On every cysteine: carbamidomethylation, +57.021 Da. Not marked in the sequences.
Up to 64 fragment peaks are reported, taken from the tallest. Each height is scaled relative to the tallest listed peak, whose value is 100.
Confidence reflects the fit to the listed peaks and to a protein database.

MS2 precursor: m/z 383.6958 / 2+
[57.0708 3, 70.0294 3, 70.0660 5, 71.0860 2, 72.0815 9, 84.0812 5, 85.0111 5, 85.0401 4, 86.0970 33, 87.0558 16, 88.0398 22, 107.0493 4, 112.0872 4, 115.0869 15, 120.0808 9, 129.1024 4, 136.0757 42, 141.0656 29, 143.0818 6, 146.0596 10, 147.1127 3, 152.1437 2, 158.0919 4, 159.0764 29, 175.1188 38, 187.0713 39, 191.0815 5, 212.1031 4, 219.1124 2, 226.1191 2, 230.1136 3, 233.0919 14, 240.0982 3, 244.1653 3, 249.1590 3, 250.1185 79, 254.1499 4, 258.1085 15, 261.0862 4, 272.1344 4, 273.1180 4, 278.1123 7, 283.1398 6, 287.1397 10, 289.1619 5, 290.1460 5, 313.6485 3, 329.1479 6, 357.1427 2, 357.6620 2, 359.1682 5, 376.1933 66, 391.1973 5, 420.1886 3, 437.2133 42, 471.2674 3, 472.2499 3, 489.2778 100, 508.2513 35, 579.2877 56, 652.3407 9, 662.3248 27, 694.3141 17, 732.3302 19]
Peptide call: YNLGGSR (60%); else other (40%)
Observed mass: 765.377 Da
Explained peaks:
- 175.1188: y1
- 376.1933: y4
- 489.2778: y5
- 278.1123: b2
- 391.1973: b3
- 158.0919: y1-NH3
- 359.1682: y4-NH3
- 471.2674: y5-H2O
- 472.2499: y5-NH3
- 261.0862: b2-NH3
- 250.1185: a2
- 86.0970: Imm-L/I
- 87.0558: Imm-N
- 112.0872: Imm-R-NH3
- 136.0757: Imm-Y

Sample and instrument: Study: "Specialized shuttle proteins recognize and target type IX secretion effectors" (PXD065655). The biological material was derived from Flavobacterium johnsoniae. Conditions of this sample: strain: CJ1827 (streptomycin-resistant derivative of ATCC 17061); material: cell lysate; medium: Casitone Yeast Extract (CYE); extract: anti-GFP co-immunoprecipitation after DSSO cross-linking. The enzyme used for digestion was trypsin. The experiment used Q Exactive Plus as its mass spectrometer. Where isotope peaks gave a fragment's charge, it was converted to its singly charged m/z.